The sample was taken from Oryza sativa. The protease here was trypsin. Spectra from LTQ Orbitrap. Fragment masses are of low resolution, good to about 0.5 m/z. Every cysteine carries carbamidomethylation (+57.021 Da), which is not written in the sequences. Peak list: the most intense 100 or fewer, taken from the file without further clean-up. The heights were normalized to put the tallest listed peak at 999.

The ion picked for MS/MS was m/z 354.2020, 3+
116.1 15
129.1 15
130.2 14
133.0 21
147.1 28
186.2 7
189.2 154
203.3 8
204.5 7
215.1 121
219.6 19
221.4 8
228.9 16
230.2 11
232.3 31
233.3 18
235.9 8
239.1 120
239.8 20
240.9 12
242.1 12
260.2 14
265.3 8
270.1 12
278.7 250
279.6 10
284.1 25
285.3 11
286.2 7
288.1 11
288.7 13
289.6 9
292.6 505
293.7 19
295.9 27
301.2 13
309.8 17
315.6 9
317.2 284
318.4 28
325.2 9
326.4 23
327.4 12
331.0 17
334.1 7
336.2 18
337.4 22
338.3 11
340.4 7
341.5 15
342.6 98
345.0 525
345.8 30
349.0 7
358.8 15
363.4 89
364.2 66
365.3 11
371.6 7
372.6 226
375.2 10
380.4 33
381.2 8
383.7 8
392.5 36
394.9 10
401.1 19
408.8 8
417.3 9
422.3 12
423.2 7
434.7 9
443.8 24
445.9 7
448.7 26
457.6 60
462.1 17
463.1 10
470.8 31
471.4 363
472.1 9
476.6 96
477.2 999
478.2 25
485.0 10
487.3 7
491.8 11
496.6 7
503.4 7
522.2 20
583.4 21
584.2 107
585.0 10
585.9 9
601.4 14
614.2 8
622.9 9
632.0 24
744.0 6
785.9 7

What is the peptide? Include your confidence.
1) KINDLCGIK: 99%

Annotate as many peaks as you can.
* 147.1 = y1
* 239.1 = y4^2
* 292.6 = b5^2
* 295.9 = y5^2
* 317.2 = y3
* 372.6 = b6^2
* 448.7 = b8-H2O^2
* 471.4 = b4
* 477.2 = y4
* 478.2 = y4 iso1
* 584.2 = b5

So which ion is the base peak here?
m/z 477.2 is identified as y4, representing the last 4 residues (CGIK), charge 1+.

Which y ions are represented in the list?
y1, y3, y4 and y5.

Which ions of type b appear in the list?
b4, b5 and b6.